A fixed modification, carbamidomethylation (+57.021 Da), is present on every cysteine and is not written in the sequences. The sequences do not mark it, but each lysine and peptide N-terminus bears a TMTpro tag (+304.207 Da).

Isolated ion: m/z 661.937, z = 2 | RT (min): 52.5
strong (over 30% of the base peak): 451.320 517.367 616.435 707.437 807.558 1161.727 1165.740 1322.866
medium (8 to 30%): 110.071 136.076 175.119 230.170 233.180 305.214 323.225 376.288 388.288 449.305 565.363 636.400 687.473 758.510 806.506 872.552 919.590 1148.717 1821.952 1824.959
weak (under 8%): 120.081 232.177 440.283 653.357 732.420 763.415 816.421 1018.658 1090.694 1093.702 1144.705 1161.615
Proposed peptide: VLVAANK
Estimated confidence: 99%
Mods: only the fixed ones | Calculated monoisotopic mass: 1321.8579 Da | Neutral mass: 1321.859 Da | Order not shown by the fragments: none
Explained peaks: intact tag 305.214, a1 376.288, y1 451.320, b2 517.367, y2 565.363, b3 616.435, y3 636.400, b4 687.473, y4 707.437, b5 758.510, y5 806.506, b6 872.552, y6 919.590, precursor 1322.866

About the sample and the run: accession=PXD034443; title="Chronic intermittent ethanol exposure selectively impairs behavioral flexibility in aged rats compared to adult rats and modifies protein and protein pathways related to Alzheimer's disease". The specimen is from Rattus norvegicus. Sample conditions: material: hippocampus; time: aged (70 weeks old at start); tmt mix: ethanol gavage and water gavage rats; fraction: 19. For digestion, trypsin was used. The peptides were measured on Q Exactive HF.